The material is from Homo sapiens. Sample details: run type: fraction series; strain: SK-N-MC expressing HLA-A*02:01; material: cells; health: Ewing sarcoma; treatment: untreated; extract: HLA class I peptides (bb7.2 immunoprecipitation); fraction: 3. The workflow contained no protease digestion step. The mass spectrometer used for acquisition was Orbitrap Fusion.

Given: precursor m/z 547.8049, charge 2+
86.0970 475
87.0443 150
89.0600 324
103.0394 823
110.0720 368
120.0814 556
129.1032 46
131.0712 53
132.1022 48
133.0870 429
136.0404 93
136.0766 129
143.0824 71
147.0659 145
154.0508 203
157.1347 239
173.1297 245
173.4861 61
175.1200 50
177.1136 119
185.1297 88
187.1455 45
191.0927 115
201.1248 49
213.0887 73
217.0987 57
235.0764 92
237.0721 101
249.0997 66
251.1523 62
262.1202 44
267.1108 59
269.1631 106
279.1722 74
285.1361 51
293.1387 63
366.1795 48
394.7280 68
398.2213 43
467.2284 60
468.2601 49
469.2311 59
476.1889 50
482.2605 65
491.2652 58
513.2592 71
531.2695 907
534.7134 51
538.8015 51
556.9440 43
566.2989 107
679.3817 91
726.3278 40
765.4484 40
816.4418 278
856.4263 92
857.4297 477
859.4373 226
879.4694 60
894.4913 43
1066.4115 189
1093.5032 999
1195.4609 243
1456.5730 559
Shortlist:
* SLEHVLHFI	99%
PTMs: none; Molecular formula: C52H79N13O13; Calculated mass: 1093.5920 Da; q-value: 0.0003; Protein match: Ubiquitin conjugation factor E4 A (UBE4A, Q14139); Location: 653-661; Taxon: Homo sapiens; Neutral mass: 1093.595 Da; Order not fixed by the main ion series: S1-L2
Fragment matches: 86.0970 -> Imm-L/I, 110.0720 -> Imm-H, 120.0814 -> Imm-F, 132.1022 -> y(1), 173.1297 -> a(2), 201.1248 -> b(2), 279.1722 -> y(2), 366.1795 -> internal EHV, 398.2213 -> y(3)-18, 467.2284 -> b(4), 482.2605 -> b(8)(2+), 538.8015 -> precursor-18(2+), 566.2989 -> b(5), 679.3817 -> b(6), 765.4484 -> y(6), 816.4418 -> b(7), 894.4913 -> y(7)